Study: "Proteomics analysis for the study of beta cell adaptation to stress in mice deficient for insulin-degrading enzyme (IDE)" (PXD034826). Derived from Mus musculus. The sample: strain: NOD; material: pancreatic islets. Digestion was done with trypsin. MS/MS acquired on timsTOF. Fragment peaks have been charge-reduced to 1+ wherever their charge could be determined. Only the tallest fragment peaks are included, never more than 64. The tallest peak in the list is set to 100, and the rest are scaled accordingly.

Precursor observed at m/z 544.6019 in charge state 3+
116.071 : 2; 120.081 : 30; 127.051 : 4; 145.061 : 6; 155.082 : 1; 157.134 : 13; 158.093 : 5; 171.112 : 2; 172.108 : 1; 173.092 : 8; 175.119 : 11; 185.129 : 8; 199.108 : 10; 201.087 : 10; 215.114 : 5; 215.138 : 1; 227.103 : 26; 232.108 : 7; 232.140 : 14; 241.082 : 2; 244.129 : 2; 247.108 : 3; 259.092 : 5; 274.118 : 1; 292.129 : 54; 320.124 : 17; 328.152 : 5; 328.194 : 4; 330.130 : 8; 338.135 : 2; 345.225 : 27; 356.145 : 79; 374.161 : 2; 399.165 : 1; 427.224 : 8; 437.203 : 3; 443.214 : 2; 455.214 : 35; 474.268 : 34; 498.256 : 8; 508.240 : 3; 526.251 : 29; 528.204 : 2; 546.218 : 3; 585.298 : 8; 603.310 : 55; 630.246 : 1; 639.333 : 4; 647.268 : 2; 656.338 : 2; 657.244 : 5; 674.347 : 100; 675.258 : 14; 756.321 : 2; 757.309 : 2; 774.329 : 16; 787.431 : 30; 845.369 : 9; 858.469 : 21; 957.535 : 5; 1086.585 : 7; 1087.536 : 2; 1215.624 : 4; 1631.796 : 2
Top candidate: (+57.02)-DFPEEVAIAEELGR
Est. probability: 0.45
Could also be: D(+57.02)FPEEVAIAEELGR (0.20); something unlisted (0.35)
Too few site-determining ions to place the modification firmly.
Measured neutral mass: 1630.784 Da
Peaks accounted for (first sequence):
F immonium 120.08
a1 145.06
int. AI-CO 157.13
y1-NH3 158.09
int. VA 171.11
int. AE-CO 173.09
y1 175.12
int. AI 185.13
int. PE-CO 199.11
int. AE 201.09
y2-NH3 215.11
int. PE 227.10
y2 232.14
int. EE-H2O 241.08
int. EE 259.09
a2 292.13
b2 320.12
y3-NH3 328.19
int. AEE 330.13
int. PEE-H2O 338.14
y3 345.23
int. PEE 356.15
b3-H2O 399.17
int. IAEE 443.21
int. PEEV 455.21
y4 474.27
int. PEEVA 526.25
b4-H2O 528.20
b4 546.22
y5-H2O 585.30
y5 603.31
int. PEEVAI 639.33
a5 647.27
y6-H2O 656.34
y6 674.35
b5 675.26
b6-H2O 756.32
b6 774.33
y7 787.43
b7 845.37
y8 858.47
y9 957.54
y10 1086.59
y11 1215.62
p 1631.80